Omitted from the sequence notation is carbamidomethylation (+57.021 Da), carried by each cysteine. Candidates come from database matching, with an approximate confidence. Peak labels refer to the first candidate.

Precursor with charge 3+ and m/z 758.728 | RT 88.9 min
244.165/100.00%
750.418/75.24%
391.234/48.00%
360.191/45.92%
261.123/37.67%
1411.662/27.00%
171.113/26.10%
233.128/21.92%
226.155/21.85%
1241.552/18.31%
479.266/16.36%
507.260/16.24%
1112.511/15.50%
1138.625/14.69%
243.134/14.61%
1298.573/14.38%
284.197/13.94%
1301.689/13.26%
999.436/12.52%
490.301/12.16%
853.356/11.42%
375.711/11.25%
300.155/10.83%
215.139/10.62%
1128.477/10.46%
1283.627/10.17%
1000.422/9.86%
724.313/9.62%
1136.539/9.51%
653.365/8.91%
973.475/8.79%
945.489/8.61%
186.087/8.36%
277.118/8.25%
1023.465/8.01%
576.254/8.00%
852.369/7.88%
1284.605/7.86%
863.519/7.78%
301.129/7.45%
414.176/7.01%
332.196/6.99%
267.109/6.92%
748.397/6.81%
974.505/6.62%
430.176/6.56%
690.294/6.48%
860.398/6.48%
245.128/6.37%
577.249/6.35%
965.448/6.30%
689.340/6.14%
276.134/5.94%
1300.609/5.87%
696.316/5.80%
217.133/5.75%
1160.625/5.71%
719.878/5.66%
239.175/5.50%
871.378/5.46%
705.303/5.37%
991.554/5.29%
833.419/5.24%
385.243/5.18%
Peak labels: 171.113 is b2 | 215.139 is int(LE-CO) | 217.133 is int(FP-CO) | 226.155 is y2-H2O | 233.128 is int(PY-CO) | 243.134 is int(LE) | 244.165 is y2 | 245.128 is int(FP) | 261.123 is int(PY) | 267.109 is int(EH) | 276.134 is int(FQ) | 277.118 is int(EF) | 284.197 is b3 | 300.155 is int(GLE) | 301.129 is int(HY) | 360.191 is int(PYV) | 375.711 is y6^2 | 391.234 is y3 | 414.176 is int(FEH) | 490.301 is y4 | 507.260 is int(PYVF) | 576.254 is int(HYFQ) | 653.365 is y5 | 719.878 is y11^2 | 750.418 is y6 | 973.475 is b8 | 991.554 is y8 | 1136.539 is b9 | 1138.625 is y9 | 1301.689 is y10 | 1411.662 is b11
Call: LGLEFFEHYFQIPYVFPK, 0.99
Bond coverage: 12 of 17; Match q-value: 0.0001; From protein: Aminopeptidase (DPMN_193970, A0A9D3Y1E4); Protein positions: 361-378; Observed mass: 2273.162 Da; Stretches of unproven order: L1-G2, E4-E7, P17-K18

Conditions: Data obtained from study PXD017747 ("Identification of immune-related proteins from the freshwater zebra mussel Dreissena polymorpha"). Sample origin: Dreissena polymorpha. Hemolymph centrifuged into hemocytes (Tri-reagent extraction) and plasma (acetone precipitation); short SDS-PAGE migration, single band, trypsin digestion; nanoLC C18 90 min gradient, Q Exactive HF data-dependent Top20, spectral counting. Protein cleavage by trypsin. Source instrument: Q Exactive HF.